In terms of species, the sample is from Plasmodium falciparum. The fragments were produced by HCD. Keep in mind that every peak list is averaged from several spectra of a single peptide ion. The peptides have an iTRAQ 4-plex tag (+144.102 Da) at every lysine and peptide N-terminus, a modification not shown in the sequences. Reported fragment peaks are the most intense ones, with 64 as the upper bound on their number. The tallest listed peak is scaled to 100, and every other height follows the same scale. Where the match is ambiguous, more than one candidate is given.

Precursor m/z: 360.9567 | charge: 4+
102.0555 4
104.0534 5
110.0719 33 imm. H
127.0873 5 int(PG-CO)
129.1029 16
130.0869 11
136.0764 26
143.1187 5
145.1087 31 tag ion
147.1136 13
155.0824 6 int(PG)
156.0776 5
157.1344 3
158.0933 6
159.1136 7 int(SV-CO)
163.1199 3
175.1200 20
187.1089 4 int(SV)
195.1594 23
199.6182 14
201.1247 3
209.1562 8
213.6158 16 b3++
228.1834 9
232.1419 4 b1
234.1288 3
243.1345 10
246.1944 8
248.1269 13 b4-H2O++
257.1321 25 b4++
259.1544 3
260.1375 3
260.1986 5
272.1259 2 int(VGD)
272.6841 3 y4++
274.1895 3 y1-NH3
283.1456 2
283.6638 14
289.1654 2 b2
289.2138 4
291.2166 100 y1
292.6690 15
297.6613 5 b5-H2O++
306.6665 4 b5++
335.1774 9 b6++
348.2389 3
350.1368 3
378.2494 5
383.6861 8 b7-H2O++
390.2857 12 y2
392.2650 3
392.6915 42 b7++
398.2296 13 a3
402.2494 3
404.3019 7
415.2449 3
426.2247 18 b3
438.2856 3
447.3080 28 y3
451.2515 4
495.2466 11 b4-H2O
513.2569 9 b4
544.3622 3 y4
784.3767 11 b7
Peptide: SGHSVGDLPGVK (99%)
Mods: only the fixed ones; Bond coverage: 11 of 11